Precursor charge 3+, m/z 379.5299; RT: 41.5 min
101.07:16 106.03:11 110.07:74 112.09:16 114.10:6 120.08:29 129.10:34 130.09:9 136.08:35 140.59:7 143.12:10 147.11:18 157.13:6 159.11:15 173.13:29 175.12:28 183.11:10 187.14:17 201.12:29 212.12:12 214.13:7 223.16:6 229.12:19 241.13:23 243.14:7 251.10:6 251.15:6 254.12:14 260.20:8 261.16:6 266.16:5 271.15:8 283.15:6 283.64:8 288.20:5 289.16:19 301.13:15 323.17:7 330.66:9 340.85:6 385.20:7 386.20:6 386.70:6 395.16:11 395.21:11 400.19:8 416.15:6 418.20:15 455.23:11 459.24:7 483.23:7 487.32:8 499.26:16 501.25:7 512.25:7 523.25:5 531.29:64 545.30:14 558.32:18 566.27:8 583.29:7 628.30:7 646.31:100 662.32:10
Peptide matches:
- LYSIHKPC(+47.98)K: moderate
Neutral mass: 1135.568 Da
Peak assignments:
147.11 → y1
395.16 → y3
523.25 → y4
330.66 → y5^2
512.25 → y8^2
129.10 → y1-H2O
130.09 → y1-NH3
110.07 → immonium H
136.08 → immonium Y

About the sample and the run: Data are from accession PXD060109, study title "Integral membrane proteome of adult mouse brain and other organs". The sample was taken from Mus musculus. Conditions of this sample: genotype: wild type; material: bladder; extract: integral membrane fraction (carbonate-extracted); time: adult. Enzymatic digestion was performed using trypsin.